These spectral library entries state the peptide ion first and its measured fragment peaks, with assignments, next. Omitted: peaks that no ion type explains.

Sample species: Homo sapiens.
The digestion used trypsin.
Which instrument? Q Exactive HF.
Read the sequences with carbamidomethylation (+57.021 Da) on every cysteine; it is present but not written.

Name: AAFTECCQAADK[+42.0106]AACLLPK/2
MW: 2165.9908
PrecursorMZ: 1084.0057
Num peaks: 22
226.155 15 y2-H2O
244.166 100 y2
290.149 9 b3
357.252 24 y3
373.185 10 b4-H2O
391.198 9 b4
470.332 7 y4
502.232 13 b5-H2O
630.367 22 y5
662.255 7 b6-H2O
701.412 21 y6
772.446 19 y7
942.545 18 y8
1039.388 9 b9
1057.571 28 y9
1128.608 45 y10
1199.645 44 y11
1310.678 9 y12-NH3
1327.706 15 y12
1487.735 22 y13
1647.771 22 y14
1776.804 9 y15
Match confidence: 90%

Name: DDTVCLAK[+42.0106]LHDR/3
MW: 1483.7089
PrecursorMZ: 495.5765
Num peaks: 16
110.071 63 imm(H)
126.091 25 imm(K(ac)-NH3)
133.043 32 imm(C(cam))
143.118 26 imm(K(ac))
175.119 87 y1
203.067 46 a2
231.061 43 b2
290.146 30 y2
314.097 41 b3-H2O
332.109 35 b3
427.203 43 y3
540.283 49 y4
710.393 45 y5
781.432 100 y6
894.511 37 y7
1054.547 22 y8
Match confidence: 90%